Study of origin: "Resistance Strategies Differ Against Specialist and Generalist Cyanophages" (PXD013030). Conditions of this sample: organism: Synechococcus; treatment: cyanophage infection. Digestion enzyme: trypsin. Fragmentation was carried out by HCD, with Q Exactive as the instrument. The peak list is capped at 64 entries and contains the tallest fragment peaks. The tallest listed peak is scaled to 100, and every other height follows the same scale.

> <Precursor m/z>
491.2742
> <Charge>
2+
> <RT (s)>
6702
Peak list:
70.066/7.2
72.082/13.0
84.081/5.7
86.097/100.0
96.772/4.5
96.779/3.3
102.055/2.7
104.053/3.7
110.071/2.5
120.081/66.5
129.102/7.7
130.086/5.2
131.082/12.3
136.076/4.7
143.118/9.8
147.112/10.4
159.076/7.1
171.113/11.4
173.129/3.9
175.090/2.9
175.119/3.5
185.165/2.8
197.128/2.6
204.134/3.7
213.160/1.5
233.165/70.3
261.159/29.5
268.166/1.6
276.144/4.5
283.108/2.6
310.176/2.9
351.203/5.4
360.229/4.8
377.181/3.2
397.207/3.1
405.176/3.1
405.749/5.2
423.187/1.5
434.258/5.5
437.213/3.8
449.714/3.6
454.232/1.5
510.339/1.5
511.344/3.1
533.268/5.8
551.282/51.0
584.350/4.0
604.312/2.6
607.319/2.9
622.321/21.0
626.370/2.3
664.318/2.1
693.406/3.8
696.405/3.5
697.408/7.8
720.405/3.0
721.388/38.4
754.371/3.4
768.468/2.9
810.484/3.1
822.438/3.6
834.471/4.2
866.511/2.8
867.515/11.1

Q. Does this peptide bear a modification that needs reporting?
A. No reportable modification.

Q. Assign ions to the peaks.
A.
P immonium 70.066
V immonium 72.082
K-NH3 immonium 84.081
L/I immonium 86.097
F immonium 120.081
y1-H2O 129.102
y1-NH3 130.086
Y immonium 136.076
y1 147.112
internal-LV-CO 185.165
internal-LV 213.160
a2 233.165
b2 261.159
internal-VAP 268.166
y5++ 276.144
y2 310.176
b3 360.229
y3 397.207
internal-PGSY 405.176
y4 454.232
y5-H2O 533.268
y5 551.282
y6-H2O 604.312
y6 622.321
y7 721.388
y8 834.471

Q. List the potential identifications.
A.
1. FLVAPGSYK, 0.99
Probably mixed in: LGLADHLIK (2+), giving b2 171.113, y4 510.339, b6 607.319, y6 696.405, b7 720.405, y8 866.511